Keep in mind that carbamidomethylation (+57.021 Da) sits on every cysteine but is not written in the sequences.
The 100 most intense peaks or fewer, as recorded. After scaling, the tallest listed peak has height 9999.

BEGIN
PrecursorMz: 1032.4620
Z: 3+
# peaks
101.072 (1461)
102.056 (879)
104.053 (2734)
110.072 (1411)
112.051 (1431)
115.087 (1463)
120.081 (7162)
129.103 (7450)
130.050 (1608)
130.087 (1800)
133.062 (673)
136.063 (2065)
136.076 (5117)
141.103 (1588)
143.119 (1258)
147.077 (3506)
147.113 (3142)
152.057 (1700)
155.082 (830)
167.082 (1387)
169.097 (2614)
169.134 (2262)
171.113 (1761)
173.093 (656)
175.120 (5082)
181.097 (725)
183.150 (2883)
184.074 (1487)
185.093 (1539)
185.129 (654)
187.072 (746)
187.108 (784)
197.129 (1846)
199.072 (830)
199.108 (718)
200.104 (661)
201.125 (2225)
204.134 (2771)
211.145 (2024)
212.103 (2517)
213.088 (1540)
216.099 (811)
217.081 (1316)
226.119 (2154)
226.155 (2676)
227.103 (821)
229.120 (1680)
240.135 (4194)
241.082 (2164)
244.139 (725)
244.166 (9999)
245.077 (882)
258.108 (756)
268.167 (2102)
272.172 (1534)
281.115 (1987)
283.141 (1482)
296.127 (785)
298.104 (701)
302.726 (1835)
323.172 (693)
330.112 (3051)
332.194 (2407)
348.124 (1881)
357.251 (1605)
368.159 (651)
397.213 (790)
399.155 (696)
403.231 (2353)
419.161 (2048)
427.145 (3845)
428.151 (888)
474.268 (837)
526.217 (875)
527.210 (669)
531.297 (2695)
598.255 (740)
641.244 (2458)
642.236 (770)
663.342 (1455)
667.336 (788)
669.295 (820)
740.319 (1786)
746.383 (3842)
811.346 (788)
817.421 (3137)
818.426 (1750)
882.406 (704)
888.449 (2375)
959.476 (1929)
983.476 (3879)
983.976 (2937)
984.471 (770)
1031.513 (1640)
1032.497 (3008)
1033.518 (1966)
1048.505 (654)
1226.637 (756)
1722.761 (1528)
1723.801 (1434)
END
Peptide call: DTMAPIGEAGAAADVAAS[Phospho]AADEAAAASQGAAGAGK, strong, 90%
Chemical formula: C122H200N37O53PS
Theoretical neutral mass: 3094.3551 Da
Matched intensity: 29%
Bond coverage: 12 of 34
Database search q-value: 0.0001
Species: Neurospora crassa
Annotation:
mz,ion
147.113,y1
204.134,y2
332.194,y4
403.231,y5
474.268,y6
531.297,y7
746.383,y9
817.421,y10
888.449,y11
217.081,b2
348.124,b3
419.161,b4
129.103,y1-H2O
130.087,y1-NH3
187.108,y2-NH3
229.120,y6-NH3^2+
199.072,b2-H2O
330.112,b3-H2O
1723.801,b20-H3PO4
200.104,internal AGA
258.108,internal GEA
268.167,internal PIG
101.072,imm(Q)
102.056,imm(E)
104.053,imm(M)
818.426,y10 iso1

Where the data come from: Species sampled: Neurospora crassa. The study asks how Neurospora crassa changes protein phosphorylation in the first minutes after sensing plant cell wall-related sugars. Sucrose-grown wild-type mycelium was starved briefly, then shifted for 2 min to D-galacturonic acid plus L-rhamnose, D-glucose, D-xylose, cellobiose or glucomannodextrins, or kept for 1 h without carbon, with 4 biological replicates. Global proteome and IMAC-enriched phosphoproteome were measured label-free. The enzyme used for digestion was trypsin. Tandem mass spectra were obtained on Q Exactive.